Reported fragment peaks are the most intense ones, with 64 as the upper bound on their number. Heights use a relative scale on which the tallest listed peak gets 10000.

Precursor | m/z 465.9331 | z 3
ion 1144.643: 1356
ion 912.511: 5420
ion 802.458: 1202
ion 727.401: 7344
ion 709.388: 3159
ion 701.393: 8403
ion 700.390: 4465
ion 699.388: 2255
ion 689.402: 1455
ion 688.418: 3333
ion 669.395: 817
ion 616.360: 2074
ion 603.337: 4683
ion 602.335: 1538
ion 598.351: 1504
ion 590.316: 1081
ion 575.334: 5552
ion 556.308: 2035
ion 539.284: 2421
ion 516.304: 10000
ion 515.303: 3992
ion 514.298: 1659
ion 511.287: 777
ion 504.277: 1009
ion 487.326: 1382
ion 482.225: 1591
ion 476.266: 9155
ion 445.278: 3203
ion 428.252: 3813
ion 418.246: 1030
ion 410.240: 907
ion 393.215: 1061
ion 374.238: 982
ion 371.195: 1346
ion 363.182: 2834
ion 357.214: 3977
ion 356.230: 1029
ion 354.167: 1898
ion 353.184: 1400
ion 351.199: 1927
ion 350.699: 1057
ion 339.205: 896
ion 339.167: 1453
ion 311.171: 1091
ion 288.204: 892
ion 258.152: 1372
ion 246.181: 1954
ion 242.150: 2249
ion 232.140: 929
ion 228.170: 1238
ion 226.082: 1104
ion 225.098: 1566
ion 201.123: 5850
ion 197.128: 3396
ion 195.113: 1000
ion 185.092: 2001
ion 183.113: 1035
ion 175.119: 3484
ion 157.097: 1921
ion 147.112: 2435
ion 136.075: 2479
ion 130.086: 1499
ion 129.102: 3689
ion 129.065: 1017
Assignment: KVEAQLQ(-17.03)ELQVK [90%]
Chemical formula: C62H106N16O20
Precursor mass error: +0.4 ppm
Matched intensity: 37%
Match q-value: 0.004
Neutral mass: 1394.777 Da
Order taken from the database: K1-V2
Peak assignments:
- y1, 147.11
- y2, 246.18
- y3, 374.24
- y4, 487.33
- y5, 616.36
- y6, 727.40
- b2, 228.17
- b3, 357.21
- b4, 428.25
- b5, 556.31
- b6, 669.40
- y1-H2O, 129.10
- y1-NH3, 130.09
- y3-H2O, 356.23
- y5-H2O, 598.35
- y6-H2O, 709.39
- y8-NH3(2+), 476.27
- y9-H2O(2+), 511.29
- b3-H2O, 339.21
- b4-H2O, 410.24
- b5-NH3, 539.28
- int(QLQ(-17.03)), 353.18
- int(LQ(-17.03)E), 354.17
- int(ELQ), 371.20
- int(QLQ(-17.03)E), 482.23

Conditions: The study's record names Homo sapiens and Mus musculus. Sample conditions: material: testis lysate; treatment: anti-WSB2 pull-down. The proteins had been digested by trypsin. Instrument = Orbitrap Fusion Lumos. The peak lists were processed by MaxQuant, which moves fragments of known charge to their 1+ m/z.